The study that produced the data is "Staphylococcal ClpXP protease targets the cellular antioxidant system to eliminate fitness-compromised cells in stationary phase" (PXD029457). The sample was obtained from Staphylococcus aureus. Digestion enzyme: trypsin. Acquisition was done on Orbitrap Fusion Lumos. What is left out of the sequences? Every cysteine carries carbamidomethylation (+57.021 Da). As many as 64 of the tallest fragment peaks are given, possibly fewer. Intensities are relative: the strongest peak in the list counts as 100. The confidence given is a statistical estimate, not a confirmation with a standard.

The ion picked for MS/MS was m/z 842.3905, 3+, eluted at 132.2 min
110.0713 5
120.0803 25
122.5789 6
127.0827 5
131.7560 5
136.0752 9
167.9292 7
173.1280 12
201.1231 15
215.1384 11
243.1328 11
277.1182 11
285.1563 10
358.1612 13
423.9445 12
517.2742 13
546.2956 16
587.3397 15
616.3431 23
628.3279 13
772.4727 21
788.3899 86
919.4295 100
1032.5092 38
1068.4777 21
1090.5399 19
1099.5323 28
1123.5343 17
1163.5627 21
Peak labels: immonium F at 120.0803 | a_2 at 215.1384 | b_2 at 243.1328 | int(FE) at 277.1182 | b_3 at 358.1612 | y_4 at 517.2742 | y_5 at 616.3431 | y_7 at 788.3899 | y_8 at 919.4295 | y_9 at 1032.5092 | b_10-H2O at 1068.4777 | y_10 at 1163.5627
Proposed sequence: LEDAIEADQTFEMLMGDVVENR, 90%
Mods: none
Elemental formula: C106H169N27O40S2
Theoretical neutral mass: 2524.1462 Da
Mass error: +1.4 ppm
Share of listed intensity explained: 63%
Backbone bonds with an ion: 8 of 21
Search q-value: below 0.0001
Precursor neutral mass: 2524.150 Da